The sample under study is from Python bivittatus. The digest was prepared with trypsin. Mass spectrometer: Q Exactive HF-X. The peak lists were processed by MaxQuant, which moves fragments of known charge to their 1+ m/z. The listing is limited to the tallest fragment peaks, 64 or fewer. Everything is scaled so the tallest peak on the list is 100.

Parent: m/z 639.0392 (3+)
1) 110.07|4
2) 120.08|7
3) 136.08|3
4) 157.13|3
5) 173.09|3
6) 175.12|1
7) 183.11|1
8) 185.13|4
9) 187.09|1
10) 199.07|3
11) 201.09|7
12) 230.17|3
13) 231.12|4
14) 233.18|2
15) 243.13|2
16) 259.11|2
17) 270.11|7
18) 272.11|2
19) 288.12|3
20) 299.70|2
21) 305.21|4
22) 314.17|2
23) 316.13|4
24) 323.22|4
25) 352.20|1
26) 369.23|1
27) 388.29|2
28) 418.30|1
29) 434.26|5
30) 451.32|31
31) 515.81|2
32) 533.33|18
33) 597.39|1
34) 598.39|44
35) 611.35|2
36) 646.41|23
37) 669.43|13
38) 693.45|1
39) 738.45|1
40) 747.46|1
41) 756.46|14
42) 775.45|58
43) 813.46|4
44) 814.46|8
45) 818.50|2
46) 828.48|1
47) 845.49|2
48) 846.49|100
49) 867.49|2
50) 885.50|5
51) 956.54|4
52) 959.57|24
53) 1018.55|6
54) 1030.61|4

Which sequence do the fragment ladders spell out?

For precursor m/z 639.0392 and charge 3+: neutral mass 1914.096 Da.

y ladder, starting at 19.018 for water plus a proton, read from the C-terminus:
y1 451.32: +432.30 = K(+304.21)
y2 598.39: +147.07 = F
y3 669.43: +71.04 = A
y4 756.46: +87.03 = S
y5 885.50: +129.04 = E
y6 956.54: +71.04 = A
The whole peptide (MH+) lies 958.56 above the last y ion, matching a gap, not read here

b-ion ladder, read starting at the N-terminus, from a single proton (1.007):
b1 434.26: +433.25 = E with the terminal +304.21
b2 533.33: +99.07 = V
b3 646.41: +113.08 = L/I
b4 775.45: +129.04 = E
b5 846.49: +71.04 = A
b6 959.57: +113.08 = L/I
b7 1030.61: +71.04 = A

Sequence matched: (tmtpro)-EVIEAIAESAFK(tmtpro) (theoretical mass 1914.096 Da). Caveat: nothing in these steps tells L from I.

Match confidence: 99%
Matched peaks:
ion	m/z
y1	451.32
y2	598.39
y2(2+)	299.70
y3	669.43
y4	756.46
y5	885.50
y6	956.54
b1	434.26
b2	533.33
b3	646.41
b4	775.45
b5	846.49
b6	959.57
b7	1030.61
y4-H2O	738.45
y5-H2O	867.49
b5-H2O	828.48
a4	747.46
a5	818.50
internal-AI-CO	157.13
internal-EA-CO	173.09
internal-AI	185.13
internal-EA	201.09
internal-IE	243.13
internal-AES-H2O	270.11
internal-AES	288.12
internal-IEA	314.17
Imm-F	120.08
tag ion	305.21